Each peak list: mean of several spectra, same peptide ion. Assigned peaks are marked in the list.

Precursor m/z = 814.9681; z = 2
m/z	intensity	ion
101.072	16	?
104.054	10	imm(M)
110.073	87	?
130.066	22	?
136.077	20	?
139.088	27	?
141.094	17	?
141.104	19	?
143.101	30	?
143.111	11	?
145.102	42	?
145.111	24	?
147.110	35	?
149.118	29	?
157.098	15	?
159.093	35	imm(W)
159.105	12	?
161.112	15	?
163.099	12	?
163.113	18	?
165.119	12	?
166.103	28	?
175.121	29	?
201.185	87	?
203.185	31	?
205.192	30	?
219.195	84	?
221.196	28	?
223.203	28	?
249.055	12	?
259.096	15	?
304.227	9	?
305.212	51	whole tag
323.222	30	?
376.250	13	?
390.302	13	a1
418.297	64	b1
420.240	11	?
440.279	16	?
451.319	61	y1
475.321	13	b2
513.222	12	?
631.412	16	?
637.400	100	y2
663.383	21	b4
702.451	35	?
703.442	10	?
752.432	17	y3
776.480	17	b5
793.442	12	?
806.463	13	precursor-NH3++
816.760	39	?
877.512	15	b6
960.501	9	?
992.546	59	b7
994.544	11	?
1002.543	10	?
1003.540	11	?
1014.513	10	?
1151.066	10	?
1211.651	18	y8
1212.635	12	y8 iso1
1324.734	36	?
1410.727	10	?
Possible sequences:
1. [+304.2054]-LGGMLTN[+0.9840]WK[+304.2054]	99%
Explained intensity: 31%
Source protein: Small ribosomal subunit protein uS2 (rpsB, P0A7V0)
Residues: 97-105
Order taken from the database: G3-M4

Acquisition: Species: Escherichia coli. Precursors were fragmented using HCD.